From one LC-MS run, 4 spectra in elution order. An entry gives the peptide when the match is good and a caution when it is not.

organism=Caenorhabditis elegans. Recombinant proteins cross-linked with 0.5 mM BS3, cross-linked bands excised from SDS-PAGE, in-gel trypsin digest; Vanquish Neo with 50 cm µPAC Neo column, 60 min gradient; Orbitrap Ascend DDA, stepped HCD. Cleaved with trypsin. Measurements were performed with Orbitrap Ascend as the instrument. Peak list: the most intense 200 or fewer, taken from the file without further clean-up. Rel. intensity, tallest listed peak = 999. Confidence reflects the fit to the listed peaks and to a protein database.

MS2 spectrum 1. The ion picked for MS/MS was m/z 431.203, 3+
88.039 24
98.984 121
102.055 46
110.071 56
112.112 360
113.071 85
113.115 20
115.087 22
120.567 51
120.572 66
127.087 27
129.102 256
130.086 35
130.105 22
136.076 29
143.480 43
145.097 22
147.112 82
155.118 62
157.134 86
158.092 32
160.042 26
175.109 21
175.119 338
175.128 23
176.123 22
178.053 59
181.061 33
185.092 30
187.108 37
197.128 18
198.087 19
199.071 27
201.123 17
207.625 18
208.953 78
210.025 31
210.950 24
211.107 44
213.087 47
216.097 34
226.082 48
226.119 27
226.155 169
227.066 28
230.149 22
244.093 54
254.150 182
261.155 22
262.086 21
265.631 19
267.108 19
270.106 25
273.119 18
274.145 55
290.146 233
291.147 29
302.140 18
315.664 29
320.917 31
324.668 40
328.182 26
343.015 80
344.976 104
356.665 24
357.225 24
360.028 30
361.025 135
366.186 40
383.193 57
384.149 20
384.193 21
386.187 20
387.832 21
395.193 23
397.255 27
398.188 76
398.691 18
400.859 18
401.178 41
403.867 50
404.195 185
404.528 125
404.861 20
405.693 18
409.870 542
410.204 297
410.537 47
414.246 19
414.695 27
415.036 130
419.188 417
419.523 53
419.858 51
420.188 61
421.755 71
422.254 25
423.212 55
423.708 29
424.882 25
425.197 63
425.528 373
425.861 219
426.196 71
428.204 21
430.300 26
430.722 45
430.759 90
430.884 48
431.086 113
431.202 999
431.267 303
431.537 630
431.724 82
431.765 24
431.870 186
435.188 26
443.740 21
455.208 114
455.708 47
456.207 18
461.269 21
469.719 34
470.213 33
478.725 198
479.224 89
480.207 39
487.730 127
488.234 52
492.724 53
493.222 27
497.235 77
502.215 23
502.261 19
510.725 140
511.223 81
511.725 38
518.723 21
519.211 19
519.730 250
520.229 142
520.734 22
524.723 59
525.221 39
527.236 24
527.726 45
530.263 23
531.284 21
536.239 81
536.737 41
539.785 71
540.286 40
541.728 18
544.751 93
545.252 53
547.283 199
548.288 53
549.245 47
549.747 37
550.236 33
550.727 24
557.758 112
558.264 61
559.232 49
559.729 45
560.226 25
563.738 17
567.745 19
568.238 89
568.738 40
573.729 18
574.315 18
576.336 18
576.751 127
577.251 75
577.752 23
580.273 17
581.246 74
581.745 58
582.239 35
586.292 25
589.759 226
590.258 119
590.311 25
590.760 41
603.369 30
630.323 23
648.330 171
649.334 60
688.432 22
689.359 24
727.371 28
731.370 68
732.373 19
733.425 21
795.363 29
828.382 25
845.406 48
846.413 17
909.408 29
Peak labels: y1 = 175.119; y2 = 290.146; y3 = 419.188; y4 = 547.283; y4++ = 274.145; y5 = 648.330; y5++ = 324.668; y6 = 795.363; y6++ = 398.188; y7 = 909.408; y7++ = 455.208; y8++ = 519.730; y9++ = 576.751; b2 = 254.150; b3 = 383.193; b4 = 497.235; y1-NH3 = 158.092; y2-NH3 = 273.119; y3-H2O = 401.178; y4-NH3++ = 265.631; y5-H2O = 630.323; y5-H2O++ = 315.664; y6-CH4SO = 731.370; y6-CH4SO++ = 366.186; y7-CH4SO = 845.406; y7-CH4SO++ = 423.212; y8-CH4SO++ = 487.730; y8-H2O++ = 510.725; y9-CH4SO++ = 544.751; y9-H2O++ = 567.745; y9-NH3++ = 568.238; b4-NH3 = 480.207; b5-CH4SO = 580.273; b7-H2O++ = 428.204; b8-H2O++ = 492.724; b9-H2O++ = 550.236; b9-NH3++ = 550.727; a1 = 112.112; a2 = 226.155; precursor-CH4SO+++ = 409.870; precursor-H2O+++ = 425.197; precursor-NH3+++ = 425.528; precursor+++ = 431.202; internal NE-CO = 216.097; internal NE-H2O = 226.082; internal TK = 230.149; internal NE = 244.093; internal NM(+15.99) = 262.086; imm D = 88.039; imm E = 102.055; a1 M+1 = 113.115; y1 M+1 = 176.123; y2 M+1 = 291.147; b3 M+1 = 384.193; y6++ M+1 = 398.691; precursor-CH4SO+++ M+1 = 410.204; precursor-CH4SO+++ M+2 = 410.537; y3 M+1 = 420.188; precursor-NH3+++ M+1 = 425.861; precursor-NH3+++ M+2 = 426.196; precursor+++ M+1 = 431.537; precursor+++ M+2 = 431.870; y7++ M+1 = 455.708; y7++ M+2 = 456.207; y8-CH4SO++ M+1 = 488.234; b8-H2O++ M+1 = 493.222; y8-H2O++ M+1 = 511.223; y8-H2O++ M+2 = 511.725; y8++ M+1 = 520.229; y8++ M+2 = 520.734; y9-CH4SO++ M+1 = 545.252; y4 M+1 = 548.288; y9-NH3++ M+1 = 568.738; y9++ M+1 = 577.251; y9++ M+2 = 577.752; y5 M+1 = 649.334; y6-CH4SO M+1 = 732.373; y7-CH4SO M+1 = 846.413
Candidate peptides:
  (+26.02)-INENM(+15.99)TKEDR: 85%
Intensity explained: 59%
Precursor neutral mass: 1290.587 Da

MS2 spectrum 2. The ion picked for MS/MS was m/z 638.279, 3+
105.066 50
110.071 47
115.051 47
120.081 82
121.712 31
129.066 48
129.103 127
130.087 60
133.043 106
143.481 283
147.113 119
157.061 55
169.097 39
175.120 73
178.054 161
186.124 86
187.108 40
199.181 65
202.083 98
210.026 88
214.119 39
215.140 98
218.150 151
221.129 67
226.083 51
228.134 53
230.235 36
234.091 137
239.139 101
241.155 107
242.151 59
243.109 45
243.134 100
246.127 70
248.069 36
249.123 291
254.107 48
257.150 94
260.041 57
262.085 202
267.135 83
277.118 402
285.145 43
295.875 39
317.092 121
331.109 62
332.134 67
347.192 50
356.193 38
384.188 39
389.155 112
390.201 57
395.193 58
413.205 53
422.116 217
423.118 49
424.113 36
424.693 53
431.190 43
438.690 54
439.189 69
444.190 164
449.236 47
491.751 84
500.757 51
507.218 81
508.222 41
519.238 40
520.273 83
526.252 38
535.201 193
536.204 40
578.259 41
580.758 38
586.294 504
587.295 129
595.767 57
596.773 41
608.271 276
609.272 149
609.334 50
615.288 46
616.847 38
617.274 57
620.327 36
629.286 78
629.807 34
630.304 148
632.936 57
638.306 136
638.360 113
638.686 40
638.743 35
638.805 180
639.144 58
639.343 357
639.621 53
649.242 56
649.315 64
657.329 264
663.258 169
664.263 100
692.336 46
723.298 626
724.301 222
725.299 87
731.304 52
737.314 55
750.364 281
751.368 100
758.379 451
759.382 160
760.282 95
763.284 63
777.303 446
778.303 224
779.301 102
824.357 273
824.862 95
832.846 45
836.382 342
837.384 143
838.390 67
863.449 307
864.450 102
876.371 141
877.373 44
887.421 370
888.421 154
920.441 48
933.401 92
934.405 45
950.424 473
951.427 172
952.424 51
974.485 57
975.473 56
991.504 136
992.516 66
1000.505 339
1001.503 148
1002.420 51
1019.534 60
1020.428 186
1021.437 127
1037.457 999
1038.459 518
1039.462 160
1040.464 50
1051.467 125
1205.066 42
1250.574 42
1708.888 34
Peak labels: y1 = 147.113; y2 = 218.150; y3 = 347.192; y5 = 608.271; y6 = 723.298; y7 = 836.382; y8 = 950.424; y9 = 1037.457; y11 = 1250.574; y15+++ = 609.272; b2 = 262.085; b3 = 422.116; b4 = 535.201; b5 = 663.258; b6 = 777.303; b7 = 876.371; y1-H2O = 129.103; y1-NH3 = 130.087; y8-NH3 = 933.401; y9-NH3 = 1020.428; y11-NH3++ = 617.274; b6-NH3 = 760.282; a2 = 234.091; internal IQN = 356.193; imm C(cam) = 133.043; b3 M+1 = 423.118; b4 M+1 = 536.204; b5 M+1 = 664.263; y6 M+1 = 724.301; y6 M+2 = 725.299; b6 M+1 = 778.303; b6 M+2 = 779.301; y7 M+1 = 837.384; y7 M+2 = 838.390; b7 M+1 = 877.373; y8-NH3 M+1 = 934.405; y8 M+1 = 951.427; y8 M+2 = 952.424; y9-NH3 M+1 = 1021.437; y9 M+1 = 1038.459; y9 M+2 = 1039.462; y9 M+3 = 1040.464
Candidate peptides:
  SC(+71.04)C(+57.02)IQNVSNLDTC(+57.02)EAK: 75%
Precursor neutral mass: 1911.815 Da

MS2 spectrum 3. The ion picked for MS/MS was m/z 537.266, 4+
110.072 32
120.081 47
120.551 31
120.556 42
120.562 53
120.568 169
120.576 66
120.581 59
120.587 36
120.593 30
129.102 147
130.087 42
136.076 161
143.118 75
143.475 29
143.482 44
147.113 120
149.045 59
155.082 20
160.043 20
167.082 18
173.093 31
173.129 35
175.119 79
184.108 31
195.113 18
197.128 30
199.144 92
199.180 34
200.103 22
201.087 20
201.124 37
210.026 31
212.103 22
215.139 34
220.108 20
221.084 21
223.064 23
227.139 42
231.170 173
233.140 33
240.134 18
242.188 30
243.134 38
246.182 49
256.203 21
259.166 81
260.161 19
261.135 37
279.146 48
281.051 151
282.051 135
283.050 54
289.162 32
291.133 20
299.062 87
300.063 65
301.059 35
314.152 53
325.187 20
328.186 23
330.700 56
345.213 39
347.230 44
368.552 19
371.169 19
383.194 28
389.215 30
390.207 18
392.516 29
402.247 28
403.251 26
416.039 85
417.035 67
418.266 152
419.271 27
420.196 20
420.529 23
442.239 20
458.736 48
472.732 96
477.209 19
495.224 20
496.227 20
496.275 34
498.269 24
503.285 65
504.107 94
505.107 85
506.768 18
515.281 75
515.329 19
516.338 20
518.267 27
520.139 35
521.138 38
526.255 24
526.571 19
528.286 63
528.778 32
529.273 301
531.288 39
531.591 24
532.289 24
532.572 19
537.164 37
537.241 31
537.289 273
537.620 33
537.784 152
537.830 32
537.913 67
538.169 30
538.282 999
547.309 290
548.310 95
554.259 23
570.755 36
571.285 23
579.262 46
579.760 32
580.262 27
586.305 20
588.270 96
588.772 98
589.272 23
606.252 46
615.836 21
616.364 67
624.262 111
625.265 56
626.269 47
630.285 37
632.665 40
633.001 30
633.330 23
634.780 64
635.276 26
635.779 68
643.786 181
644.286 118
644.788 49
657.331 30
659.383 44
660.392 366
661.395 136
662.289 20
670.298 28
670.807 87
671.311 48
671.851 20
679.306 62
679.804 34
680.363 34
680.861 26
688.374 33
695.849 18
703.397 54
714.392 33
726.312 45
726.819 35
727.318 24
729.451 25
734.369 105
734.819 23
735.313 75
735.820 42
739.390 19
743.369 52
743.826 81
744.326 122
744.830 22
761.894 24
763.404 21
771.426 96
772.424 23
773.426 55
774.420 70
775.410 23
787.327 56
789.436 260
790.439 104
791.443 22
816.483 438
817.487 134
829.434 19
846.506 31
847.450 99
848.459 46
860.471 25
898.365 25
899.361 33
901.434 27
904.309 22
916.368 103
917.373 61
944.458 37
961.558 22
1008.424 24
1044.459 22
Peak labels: y1 = 147.113; y2 = 246.182; y3 = 347.230; y4 = 418.266; y5 = 547.309; y6 = 660.392; y6++ = 330.700; y7 = 789.436; y8 = 860.471; y11++ = 615.836; y12++ = 680.363; y13++ = 761.894; b2 = 279.146; b4 = 495.224; b5 = 624.262; b6 = 787.327; b7 = 916.368; b8 = 1044.459; b10++ = 643.786; b11++ = 679.306; b12++ = 743.826; y1-H2O = 129.102; y1-NH3 = 130.087; y4-NH3++ = 201.124; y7-H2O = 771.426; y12-NH3++ = 671.851; b2-H2O = 261.135; b4-H2O = 477.209; b5-H2O = 606.252; b7-H2O = 898.365; b9-H2O++ = 570.755; b10-H2O++ = 634.780; b11-H2O++ = 670.298; b12-H2O++ = 734.819; b12-NH3++ = 735.313; internal KNQA = 442.239; imm H = 110.072; imm Y = 136.076; y4 M+1 = 419.271; y5 M+1 = 548.310; b5 M+1 = 625.265; b5 M+2 = 626.269; b10-H2O++ M+1 = 635.276; b10++ M+1 = 644.286; b10++ M+2 = 644.788; y6 M+1 = 661.395; b11++ M+1 = 679.804; y12++ M+1 = 680.861; b12-NH3++ M+1 = 735.820; b12++ M+1 = 744.326; b12++ M+2 = 744.830; y7-H2O M+1 = 772.424; y7 M+1 = 790.439; y7 M+2 = 791.443; b7 M+1 = 917.373
Candidate peptides:
  (+42.01)-VHSEEYEKNQAEIEATVK: 85%
Intensity explained: 33%
Precursor neutral mass: 2145.035 Da

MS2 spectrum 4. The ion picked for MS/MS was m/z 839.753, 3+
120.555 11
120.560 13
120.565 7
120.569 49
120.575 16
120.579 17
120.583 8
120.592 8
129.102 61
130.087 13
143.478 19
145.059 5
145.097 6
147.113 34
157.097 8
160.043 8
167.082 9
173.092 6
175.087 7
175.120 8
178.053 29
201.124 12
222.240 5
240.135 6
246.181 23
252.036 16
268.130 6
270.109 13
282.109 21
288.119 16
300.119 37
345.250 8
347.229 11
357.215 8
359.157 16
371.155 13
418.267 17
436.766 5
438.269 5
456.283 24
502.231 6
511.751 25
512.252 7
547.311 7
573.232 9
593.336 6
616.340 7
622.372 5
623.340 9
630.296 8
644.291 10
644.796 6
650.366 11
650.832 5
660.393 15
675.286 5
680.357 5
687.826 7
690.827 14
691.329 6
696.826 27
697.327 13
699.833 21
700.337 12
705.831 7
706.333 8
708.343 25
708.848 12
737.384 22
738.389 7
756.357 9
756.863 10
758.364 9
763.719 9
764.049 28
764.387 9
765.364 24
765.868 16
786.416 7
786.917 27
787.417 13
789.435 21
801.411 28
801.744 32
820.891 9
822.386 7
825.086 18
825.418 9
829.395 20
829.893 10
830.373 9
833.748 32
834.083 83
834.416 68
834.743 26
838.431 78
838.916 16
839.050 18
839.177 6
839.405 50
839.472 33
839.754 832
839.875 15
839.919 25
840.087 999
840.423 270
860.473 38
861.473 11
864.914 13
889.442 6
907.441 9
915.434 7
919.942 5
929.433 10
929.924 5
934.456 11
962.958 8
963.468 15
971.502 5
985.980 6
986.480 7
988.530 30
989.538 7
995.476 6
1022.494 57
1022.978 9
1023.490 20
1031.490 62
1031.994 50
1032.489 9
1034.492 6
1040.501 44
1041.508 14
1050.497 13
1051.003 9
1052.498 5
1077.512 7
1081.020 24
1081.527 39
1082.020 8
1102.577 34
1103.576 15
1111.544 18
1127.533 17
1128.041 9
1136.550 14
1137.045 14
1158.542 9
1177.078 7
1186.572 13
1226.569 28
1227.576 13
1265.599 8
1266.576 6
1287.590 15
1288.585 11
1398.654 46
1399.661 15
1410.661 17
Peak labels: y1 = 147.113; y2 = 246.181; y3 = 347.229; y4 = 418.267; y5 = 547.311; y6 = 660.393; y7 = 789.435; y8 = 860.473; y9 = 988.530; y10 = 1102.577; y12++ = 680.357; y16++ = 934.456; y17++ = 1031.490; y18++ = 1081.020; y19+++ = 763.719; y20+++ = 801.411; b3 = 357.215; b4 = 456.283; b5 = 650.366; b8 = 995.476; b9 = 1158.542; b10 = 1287.590; b10++ = 644.291; b11++ = 708.343; b12++ = 765.364; b13++ = 829.395; b14++ = 864.914; b15++ = 929.433; b16++ = 985.980; b17++ = 1050.497; b19++ = 1136.550; y1-H2O = 129.102; y1-NH3 = 130.087; y9-NH3 = 971.502; y17-H2O++ = 1022.494; y17-NH3++ = 1022.978; b4-H2O = 438.269; b11-NH3 = 1398.654; b11-NH3++ = 699.833; b12-H2O++ = 756.357; b18-NH3++ = 1077.512; b19-H2O++ = 1127.533; b20-H2O++ = 1177.078; a2 = 201.124; precursor-H2O+++ = 833.748; precursor-NH3+++ = 834.083; precursor+++ = 839.754; internal AT-CO = 145.097; internal AT = 173.092; b10++ M+1 = 644.796; b11-NH3++ M+1 = 700.337; b11++ M+1 = 708.848; b12-H2O++ M+1 = 756.863; b12++ M+1 = 765.868; y20+++ M+1 = 801.744; b13++ M+1 = 829.893; precursor-NH3+++ M+1 = 834.416; precursor+++ M+1 = 840.087; precursor+++ M+2 = 840.423; y8 M+1 = 861.473; b16++ M+1 = 986.480; y9 M+1 = 989.538; y17++ M+1 = 1031.994; y17++ M+2 = 1032.489; b17++ M+1 = 1051.003; y18++ M+1 = 1081.527; y18++ M+2 = 1082.020; y10 M+1 = 1103.576; b19-H2O++ M+1 = 1128.041; b19++ M+1 = 1137.045; b10 M+1 = 1288.585; b11-NH3 M+1 = 1399.661
Candidate peptides:
  DLKVH(+57.02)SEEYEKNQAEIEATVK: 85%
Intensity explained: 73%
Precursor neutral mass: 2516.237 Da